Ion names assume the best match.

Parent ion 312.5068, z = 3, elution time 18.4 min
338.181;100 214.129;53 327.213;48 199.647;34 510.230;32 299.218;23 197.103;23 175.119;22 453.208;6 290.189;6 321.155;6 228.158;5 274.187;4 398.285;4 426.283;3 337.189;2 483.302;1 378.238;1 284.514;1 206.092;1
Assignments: y1 (175.119); y2 (338.181); y3 (453.208); y4 (510.230); b2 (214.129); b3 (327.213); b4 (426.283); b5 (483.302); y2-NH3 (321.155); b2-NH3 (197.103); a3 (299.218); a4 (398.285)
ID: GRIVGDYR (0.99)
Precursor error: +0.1 ppm
Explained intensity: 85%
Bonds covered: 6 of 7
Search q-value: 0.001
Order not fixed by the main ion series: G1-R2

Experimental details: The sample was digested using trypsin. MS/MS acquired on Q Exactive HF.